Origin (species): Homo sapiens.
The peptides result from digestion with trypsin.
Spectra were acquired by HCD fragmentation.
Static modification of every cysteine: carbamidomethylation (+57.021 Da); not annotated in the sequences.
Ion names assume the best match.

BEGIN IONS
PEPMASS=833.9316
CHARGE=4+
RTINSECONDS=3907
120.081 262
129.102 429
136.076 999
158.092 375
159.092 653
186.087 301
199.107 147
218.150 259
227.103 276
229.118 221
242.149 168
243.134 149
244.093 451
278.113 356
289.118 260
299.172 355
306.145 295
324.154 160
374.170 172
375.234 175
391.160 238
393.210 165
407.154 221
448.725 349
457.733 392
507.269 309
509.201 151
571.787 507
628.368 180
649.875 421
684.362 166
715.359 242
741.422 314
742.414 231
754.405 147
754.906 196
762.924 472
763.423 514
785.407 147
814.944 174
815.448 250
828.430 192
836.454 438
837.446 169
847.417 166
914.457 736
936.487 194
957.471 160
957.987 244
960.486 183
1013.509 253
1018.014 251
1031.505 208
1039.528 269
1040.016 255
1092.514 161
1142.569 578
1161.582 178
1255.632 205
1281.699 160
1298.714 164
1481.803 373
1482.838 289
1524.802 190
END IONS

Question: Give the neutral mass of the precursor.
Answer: 3331.697 Da, from (m/z − 1.00728) × 4.

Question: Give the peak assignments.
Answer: 120.08 (immonium F), 129.10 (y1-18), 136.08 (immonium Y), 158.09 (a2), 186.09 (b2), 199.11 (internal-PE-28), 218.15 (y2), 227.10 (internal-PE), 229.12 (internal-EV), 243.13 (internal-EL), 244.09 (internal-NE), 278.11 (internal-YN), 299.17 (b3), 306.15 (internal-PEP-18), 324.15 (internal-PEP), 374.17 (internal-EFP), 391.16 (internal-NEF), 393.21 (b7(2+)), 407.15 (internal-YNE), 448.73 (b8-18(2+)), 457.73 (b8(2+)), 507.27 (b9(2+)), 571.79 (b10(2+)), 649.88 (y11(2+)), 684.36 (b6), 754.41 (y13-17(2+)), 754.91 (y13-17(2+) iso1), 762.92 (y13(2+)), 763.42 (y13(2+) iso1), 785.41 (b7), 836.45 (y14(2+)), 847.42 (y7), 914.46 (b8), 957.99 (y16(2+)), 1013.51 (b9), 1039.53 (y17(2+)), 1142.57 (b10), 1255.63 (b11), 1281.70 (y11-17)

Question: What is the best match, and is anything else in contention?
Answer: NALKQETEVELYNEFPEPIKLDKN(+0.98)DRAK
Match confidence: 95%

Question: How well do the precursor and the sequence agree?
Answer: Using the theoretical m/z of 833.9307, one obtains an error of +1.1 ppm.

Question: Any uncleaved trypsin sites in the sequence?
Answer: 4 left uncut: after K4, K20, K23 and R26.

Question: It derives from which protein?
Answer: Ras-related protein Rab-7a (RAB7A, P51149), residues 172 to 199.

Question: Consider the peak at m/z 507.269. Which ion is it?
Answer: Peak m/z 507.269 -> b9(2+): the first 9 residues (NALKQETEV), charge 2+.